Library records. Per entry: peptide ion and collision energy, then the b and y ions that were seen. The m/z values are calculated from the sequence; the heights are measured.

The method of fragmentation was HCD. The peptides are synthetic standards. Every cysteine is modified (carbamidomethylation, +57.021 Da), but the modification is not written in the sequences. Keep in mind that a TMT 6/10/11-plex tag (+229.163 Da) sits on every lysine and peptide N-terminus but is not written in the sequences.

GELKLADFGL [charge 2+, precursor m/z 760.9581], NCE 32
287.192 | 0.01 b1
416.234 | 0.04 b2
500.334 | 0.08 b5(2+)
529.318 | 0.02 b3
535.852 | 0.12 b6(2+)
593.366 | 1.00 b7(2+)
666.900 | 0.16 b8(2+)
695.411 | 0.13 b9(2+)
992.598 | 0.01 y7
1105.682 | 0.01 y8

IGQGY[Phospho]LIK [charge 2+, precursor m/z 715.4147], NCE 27
343.254 | 0.99 b1
376.276 | 1.00 y1
400.276 | 0.34 b2
489.360 | 0.15 y2
528.334 | 0.34 b3
585.356 | 0.07 b4
602.444 | 0.09 y3
828.385 | 0.07 b5
902.495 | 0.23 y5
941.469 | 0.09 b6
1054.554 | 0.22 b7
1087.575 | 0.42 y7

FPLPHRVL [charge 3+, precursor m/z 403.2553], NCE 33
262.669 | 0.04 y4(2+)
311.195 | 0.11 y5(2+)
377.239 | 1.00 b1
387.271 | 0.06 y3
411.247 | 0.02 b5(2+)
474.291 | 0.06 b2
524.330 | 0.18 y4
587.375 | 0.12 b3
621.383 | 0.48 y5
734.467 | 0.01 y6

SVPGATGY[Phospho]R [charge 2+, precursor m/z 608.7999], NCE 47
175.119 | 0.34 y1
317.202 | 1.00 b1
416.271 | 0.40 b2
418.149 | 0.03 y2
475.170 | 0.06 y3
513.323 | 0.01 b3
570.345 | 0.18 b4
576.218 | 0.04 y4
641.382 | 0.09 b5
647.255 | 0.05 y5
704.276 | 0.08 y6
742.430 | 0.02 b6
799.451 | 0.02 b7
801.329 | 0.23 y7
900.398 | 0.02 y8

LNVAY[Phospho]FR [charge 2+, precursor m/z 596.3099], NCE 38
175.119 | 0.72 y1
322.187 | 0.12 y2
343.254 | 0.45 b1
457.297 | 0.49 b2
565.217 | 0.12 y3
627.403 | 1.00 b4
636.254 | 0.30 y4
735.323 | 0.23 y5
849.365 | 0.62 y6
870.432 | 0.49 b5

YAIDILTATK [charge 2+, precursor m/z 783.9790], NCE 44
376.276 | 0.21 y1
393.234 | 0.51 b1
464.271 | 0.49 b2
477.323 | 0.19 y2
548.361 | 0.15 y3
577.355 | 0.14 b3
649.408 | 0.18 y4
692.382 | 1.00 b4
762.492 | 0.11 y5
805.466 | 0.21 b5
875.576 | 0.07 y6
918.550 | 0.10 b6
990.603 | 0.04 y7
1019.597 | 0.03 b7
1103.687 | 0.02 y8
1174.724 | 0.02 y9